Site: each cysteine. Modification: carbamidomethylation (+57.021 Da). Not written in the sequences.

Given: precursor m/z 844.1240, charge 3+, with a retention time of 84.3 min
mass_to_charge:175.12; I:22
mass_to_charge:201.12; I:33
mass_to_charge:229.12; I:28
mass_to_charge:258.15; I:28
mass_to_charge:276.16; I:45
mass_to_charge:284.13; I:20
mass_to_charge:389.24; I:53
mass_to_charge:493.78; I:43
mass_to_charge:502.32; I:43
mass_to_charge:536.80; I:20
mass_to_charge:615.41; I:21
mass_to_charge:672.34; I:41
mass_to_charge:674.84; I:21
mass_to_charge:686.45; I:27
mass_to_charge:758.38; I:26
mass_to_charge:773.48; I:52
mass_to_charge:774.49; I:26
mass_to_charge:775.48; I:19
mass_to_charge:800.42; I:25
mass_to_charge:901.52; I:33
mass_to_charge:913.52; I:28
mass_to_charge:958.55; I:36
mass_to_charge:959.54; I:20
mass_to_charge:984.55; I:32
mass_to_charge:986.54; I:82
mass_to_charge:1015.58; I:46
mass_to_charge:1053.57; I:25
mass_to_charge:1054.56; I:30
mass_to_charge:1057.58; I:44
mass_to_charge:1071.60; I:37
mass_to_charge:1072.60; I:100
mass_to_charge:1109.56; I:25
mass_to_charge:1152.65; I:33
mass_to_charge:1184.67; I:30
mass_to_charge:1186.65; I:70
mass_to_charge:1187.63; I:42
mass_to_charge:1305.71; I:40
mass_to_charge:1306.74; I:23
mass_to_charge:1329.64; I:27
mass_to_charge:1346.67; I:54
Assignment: ALKPGEFGLASICNGGGGASALLIEK (confidence 99%)
Modifications: only the fixed ones; Error: +9.5 ppm; Bonds covered: 17 of 25; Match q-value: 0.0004; From protein: Acetyl-CoA acetyltransferase, mitochondrial (Acat1, Q8QZT1); Protein positions: 398-423; Residues the ladder does not order: A1-K3, P4-G8, G18-A19, E25-K26
Fragment assignments:
201.12 → int(SI)
258.15 → y2-H2O
276.16 → y2
284.13 → int(PGE)
389.24 → y3
502.32 → y4
536.80 → y12^2+
615.41 → y5
686.45 → y6
758.38 → b15^2+
773.48 → y7
800.42 → b8
901.52 → y9
913.52 → b9
958.55 → y10
984.55 → b10
1015.58 → y11
1053.57 → b11-H2O
1054.56 → b11-NH3
1071.60 → b11
1072.60 → y12
1109.56 → y23^2+
1184.67 → b12
1186.65 → y13
1329.64 → y14-NH3
1346.67 → y14

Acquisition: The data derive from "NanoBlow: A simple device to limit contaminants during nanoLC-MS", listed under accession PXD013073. Sample species: Mus musculus. The sample: material: brain tryptic digest; dose: 100 ng peptide injected. Digestion of the proteins employed trypsin. Instrument: Q Exactive; fragmentation: HCD.